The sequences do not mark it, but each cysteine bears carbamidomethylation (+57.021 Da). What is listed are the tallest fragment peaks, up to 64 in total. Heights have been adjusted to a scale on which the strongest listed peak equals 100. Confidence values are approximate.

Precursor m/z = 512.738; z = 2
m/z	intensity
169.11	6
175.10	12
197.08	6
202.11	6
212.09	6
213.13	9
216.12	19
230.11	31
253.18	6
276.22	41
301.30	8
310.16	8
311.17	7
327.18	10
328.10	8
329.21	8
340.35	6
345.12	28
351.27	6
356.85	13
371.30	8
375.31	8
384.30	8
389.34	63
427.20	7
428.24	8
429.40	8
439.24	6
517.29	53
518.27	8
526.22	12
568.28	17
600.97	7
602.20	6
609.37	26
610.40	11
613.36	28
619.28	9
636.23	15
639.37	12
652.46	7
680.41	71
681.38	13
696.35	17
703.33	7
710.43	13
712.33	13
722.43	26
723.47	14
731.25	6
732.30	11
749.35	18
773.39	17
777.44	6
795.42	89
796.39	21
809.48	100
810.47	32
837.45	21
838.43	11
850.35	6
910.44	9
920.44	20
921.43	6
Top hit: NDDYQITR, high, 99%
PTMs: none; Calculated mass: 1023.4621 Da; Intensity explained: 49%; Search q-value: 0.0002; Order taken from the database: none
Ions assigned:
169.11	6	unassigned
175.10	12	y1
197.08	6	unassigned
202.11	6	a2
212.09	6	b2-H2O
213.13	9	b2-NH3
216.12	19	unassigned
230.11	31	b2
253.18	6	unassigned
276.22	41	y2
301.30	8	unassigned
310.16	8	unassigned
311.17	7	unassigned
327.18	10	b3-H2O
328.10	8	unassigned
329.21	8	unassigned
340.35	6	unassigned
345.12	28	b3
351.27	6	unassigned
356.85	13	unassigned
371.30	8	y3-H2O
375.31	8	unassigned
384.30	8	unassigned
389.34	63	y3
427.20	7	unassigned
428.24	8	unassigned
429.40	8	unassigned
439.24	6	unassigned
517.29	53	y4
518.27	8	y4 isotope
526.22	12	unassigned
568.28	17	unassigned
600.97	7	unassigned
602.20	6	unassigned
609.37	26	unassigned
610.40	11	unassigned
613.36	28	unassigned
619.28	9	b5-NH3
636.23	15	b5
639.37	12	unassigned
652.46	7	unassigned
680.41	71	y5
681.38	13	y5 isotope
696.35	17	unassigned
703.33	7	unassigned
710.43	13	unassigned
712.33	13	unassigned
722.43	26	unassigned
723.47	14	unassigned
731.25	6	b6-H2O
732.30	11	b6-NH3
749.35	18	b6
773.39	17	unassigned
777.44	6	y6-H2O
795.42	89	y6
796.39	21	y6 isotope
809.48	100	unassigned
810.47	32	unassigned
837.45	21	unassigned
838.43	11	unassigned
850.35	6	b7
910.44	9	y7
920.44	20	unassigned
921.43	6	unassigned

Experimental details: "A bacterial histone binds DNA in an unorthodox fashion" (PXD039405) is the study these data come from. Conditions of this sample: organism: Bdellovibrio bacteriovorus; material: cells; extract: sucrose gradient top fraction (soluble cytosolic proteins); method: LTQ Orbitrap Velos, CID, 120 min stepped gradient. Protease used: trypsin. Note that fragmentation was by CID. Low-resolution MS/MS; allow 0.5 m/z on fragment masses.